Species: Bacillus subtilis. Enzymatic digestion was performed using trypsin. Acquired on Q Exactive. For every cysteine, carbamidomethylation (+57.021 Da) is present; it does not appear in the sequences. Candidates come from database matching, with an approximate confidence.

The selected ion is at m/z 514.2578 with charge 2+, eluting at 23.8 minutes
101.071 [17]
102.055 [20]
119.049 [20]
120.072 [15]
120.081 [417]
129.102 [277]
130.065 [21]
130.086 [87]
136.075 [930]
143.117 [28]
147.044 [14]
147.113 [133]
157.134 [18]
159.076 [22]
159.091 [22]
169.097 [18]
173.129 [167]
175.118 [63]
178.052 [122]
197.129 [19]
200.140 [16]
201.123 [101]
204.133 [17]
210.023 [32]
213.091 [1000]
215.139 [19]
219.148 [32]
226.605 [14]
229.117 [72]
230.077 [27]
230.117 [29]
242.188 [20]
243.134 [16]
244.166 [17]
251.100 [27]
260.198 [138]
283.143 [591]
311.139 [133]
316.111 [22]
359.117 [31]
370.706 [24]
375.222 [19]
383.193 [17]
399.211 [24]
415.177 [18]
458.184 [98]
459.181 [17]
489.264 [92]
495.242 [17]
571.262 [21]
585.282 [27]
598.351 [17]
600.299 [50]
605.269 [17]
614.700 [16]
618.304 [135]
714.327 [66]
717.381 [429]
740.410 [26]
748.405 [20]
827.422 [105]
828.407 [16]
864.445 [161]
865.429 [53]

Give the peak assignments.
136.075 imm Y | 283.143 a2+ | 717.381 y6+ | 120.081 imm F | 129.102 y1-H2O+ | 864.445 y7+ | 260.198 y2+ | 618.304 y5+ | 311.139 b2+ | 147.113 y1+ | 201.123 internal-VE-CO | 489.264 y4+ | 130.086 y1-NH3+ | 229.117 internal-VE | 600.299 y5-H2O+ | 359.117 internal-END | 230.077 internal-ND | 102.055 imm E | 242.188 y2-H2O+ | 375.222 y3+

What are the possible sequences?
YFVENDIK (99%)

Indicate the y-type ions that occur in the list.
y1, y2, y3, y4, y5, y6 and y7.

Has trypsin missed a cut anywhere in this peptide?
No missed sites.

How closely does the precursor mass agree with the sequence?
Against the calculated m/z of 514.2584, the error is -1.1 ppm.

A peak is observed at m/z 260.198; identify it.
Ion: y2+. m/z: 260.198. Corresponds to the last 2 residues (IK), charge 1+.